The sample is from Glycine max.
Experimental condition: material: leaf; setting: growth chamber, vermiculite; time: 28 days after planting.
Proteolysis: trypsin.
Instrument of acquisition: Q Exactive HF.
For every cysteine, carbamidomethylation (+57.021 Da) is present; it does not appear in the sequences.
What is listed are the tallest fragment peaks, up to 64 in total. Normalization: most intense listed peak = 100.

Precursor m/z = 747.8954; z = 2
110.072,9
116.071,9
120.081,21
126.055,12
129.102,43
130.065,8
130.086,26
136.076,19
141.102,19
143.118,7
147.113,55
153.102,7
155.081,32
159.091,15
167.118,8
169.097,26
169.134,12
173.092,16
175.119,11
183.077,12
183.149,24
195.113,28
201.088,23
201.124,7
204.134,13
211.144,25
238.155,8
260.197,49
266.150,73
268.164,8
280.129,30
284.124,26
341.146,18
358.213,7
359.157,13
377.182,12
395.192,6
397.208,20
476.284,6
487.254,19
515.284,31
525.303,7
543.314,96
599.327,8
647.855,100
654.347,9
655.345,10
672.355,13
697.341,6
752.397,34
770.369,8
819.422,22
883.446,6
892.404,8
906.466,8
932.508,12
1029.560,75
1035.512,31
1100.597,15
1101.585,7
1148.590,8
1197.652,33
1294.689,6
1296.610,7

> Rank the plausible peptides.
EAPPAPLFEPGELK
ID confidence: 0.99

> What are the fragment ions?
120.08: immonium F
129.10: y_1-H2O
130.09: y_1-NH3
141.10: AP-CO internal
147.11: y_1
155.08: PG internal
167.12: PP-CO internal
169.10: AP internal
173.09: a_2
183.08: b_2-H2O
183.15: PL-CO internal
195.11: PP internal
201.09: b_2
211.14: PL internal
260.20: y_2
266.15: APP internal
280.13: b_3-H2O
284.12: EPG internal
358.21: PLF internal
377.18: b_4-H2O
395.19: b_4
397.21: PGEL internal
476.28: PPAPL internal
487.25: PLFE internal
515.28: y_9²⁺
525.30: y_5-H2O
543.31: y_5
599.33: y_11²⁺
647.86: y_12²⁺
654.35: y_6-H2O
655.35: PAPLFE internal
672.36: y_6
819.42: y_7
932.51: y_8
1029.56: y_9
1100.60: y_10
1197.65: y_11

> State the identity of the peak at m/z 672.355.
m/z 672.355 is assigned as y_6, that is, the last 6 residues (EPGELK), charge 1+.